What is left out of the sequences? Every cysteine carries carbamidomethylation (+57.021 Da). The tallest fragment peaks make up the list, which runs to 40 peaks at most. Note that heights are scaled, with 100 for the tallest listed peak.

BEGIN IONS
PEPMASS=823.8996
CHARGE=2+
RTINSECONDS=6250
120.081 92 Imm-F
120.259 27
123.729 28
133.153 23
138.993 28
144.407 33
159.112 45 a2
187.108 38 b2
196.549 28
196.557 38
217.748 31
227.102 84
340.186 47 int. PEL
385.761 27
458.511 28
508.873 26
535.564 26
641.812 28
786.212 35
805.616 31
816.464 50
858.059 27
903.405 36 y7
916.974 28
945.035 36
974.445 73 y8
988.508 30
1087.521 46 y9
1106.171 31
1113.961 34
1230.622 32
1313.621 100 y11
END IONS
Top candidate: SVFPELANNNEWAR
How sure: 90%
Competing matches: none
Mods: none
Calculated mass: 1645.7849 Da
Intensity explained: 38%
Backbone bonds with an ion: 5 of 13
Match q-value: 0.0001
From protein: 26S proteasome non-ATPase regulatory subunit 3 (PSMD3, A0A671WHM3)
Location: 259-272
Order taken from the database: S1-V2, P4-E5, N8-R14

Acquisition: Sample: Sparus aurata. Conditions of this sample: material: liver; trial: overcrowding; time: 54 days. Digestion of the proteins employed trypsin. Recorded on Q Exactive.